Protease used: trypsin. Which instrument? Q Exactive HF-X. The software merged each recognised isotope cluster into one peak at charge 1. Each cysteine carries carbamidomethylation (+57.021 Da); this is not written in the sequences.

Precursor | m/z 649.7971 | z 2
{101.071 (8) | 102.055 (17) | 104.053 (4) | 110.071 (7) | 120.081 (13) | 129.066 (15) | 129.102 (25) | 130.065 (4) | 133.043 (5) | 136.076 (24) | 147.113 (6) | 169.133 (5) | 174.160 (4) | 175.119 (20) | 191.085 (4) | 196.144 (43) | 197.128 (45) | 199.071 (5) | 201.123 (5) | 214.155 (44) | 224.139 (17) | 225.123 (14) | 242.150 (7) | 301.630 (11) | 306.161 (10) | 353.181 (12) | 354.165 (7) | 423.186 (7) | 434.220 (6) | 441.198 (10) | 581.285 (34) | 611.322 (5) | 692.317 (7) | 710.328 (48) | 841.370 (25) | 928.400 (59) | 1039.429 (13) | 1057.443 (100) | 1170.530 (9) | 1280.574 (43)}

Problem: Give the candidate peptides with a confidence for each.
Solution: QIESMEFQMR (confident)

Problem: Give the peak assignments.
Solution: 175.119 [y1] | 306.161 [y2] | 434.220 [y3] | 581.285 [y4] | 710.328 [y5] | 841.370 [y6] | 928.400 [y7] | 1057.443 [y8] | 1170.530 [y9] | 242.150 [b2] | 692.317 [y5-18] | 1039.429 [y8-18] | 224.139 [b2-18] | 225.123 [b2-17] | 353.181 [b3-18] | 354.165 [b3-17] | 441.198 [b4-17] | 101.071 [a1] | 214.155 [a2] | 102.055 [imm. E] | 104.053 [imm. M] | 120.081 [imm. F]

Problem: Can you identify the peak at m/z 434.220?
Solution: The ion y3 gives the peak at m/z 434.220; it corresponds to the last 3 residues (QMR), charge 1+.